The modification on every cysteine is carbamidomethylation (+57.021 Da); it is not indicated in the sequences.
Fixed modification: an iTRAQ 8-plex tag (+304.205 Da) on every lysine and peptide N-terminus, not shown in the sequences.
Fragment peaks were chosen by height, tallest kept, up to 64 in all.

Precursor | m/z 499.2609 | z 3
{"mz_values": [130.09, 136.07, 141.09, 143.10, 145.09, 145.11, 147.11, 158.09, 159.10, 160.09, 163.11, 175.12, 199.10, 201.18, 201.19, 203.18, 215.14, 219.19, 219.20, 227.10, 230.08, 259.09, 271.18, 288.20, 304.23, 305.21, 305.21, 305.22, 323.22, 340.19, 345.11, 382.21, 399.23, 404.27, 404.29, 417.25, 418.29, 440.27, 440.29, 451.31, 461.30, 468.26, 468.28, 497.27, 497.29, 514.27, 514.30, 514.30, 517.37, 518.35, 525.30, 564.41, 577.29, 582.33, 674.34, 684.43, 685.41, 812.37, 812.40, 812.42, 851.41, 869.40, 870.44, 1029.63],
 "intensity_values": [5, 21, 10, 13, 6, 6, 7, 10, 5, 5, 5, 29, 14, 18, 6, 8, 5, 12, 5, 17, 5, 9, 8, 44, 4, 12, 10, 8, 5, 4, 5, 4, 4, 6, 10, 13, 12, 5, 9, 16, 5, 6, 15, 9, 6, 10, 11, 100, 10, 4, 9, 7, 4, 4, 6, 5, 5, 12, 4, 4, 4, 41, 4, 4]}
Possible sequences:
  YGGDDGLPELR | 99%
Modified residues: only the fixed ones; Molecular formula: C58[13C]7H102N17[15N]O22; Intensity explained: 32%; Bonds covered: 8 of 10; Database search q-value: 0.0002; Neutral mass: 1494.761 Da; Order taken from the database: G3-D5
Ion assignments:
mz,ion
175.12,y1
288.20,y2
417.25,y3
514.30,y4
468.28,b1
525.30,b2
812.37,b5
869.40,b6
271.18,y2-NH3
399.23,y3-H2O
497.27,y4-NH3
440.29,a1
497.29,a2
230.08,int(GGD)
345.11,int(GGDD)

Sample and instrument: Sample from Arachis hypogaea. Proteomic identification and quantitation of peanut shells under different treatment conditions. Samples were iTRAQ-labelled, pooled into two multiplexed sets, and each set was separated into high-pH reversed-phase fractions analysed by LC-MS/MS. Conditions of this sample: run type: fraction series; material: shell; extract: high-pH reversed-phase peptide fraction; itraq channels: mixed treatment conditions. The digestion used trypsin. Tandem mass spectra were obtained on TripleTOF 5600.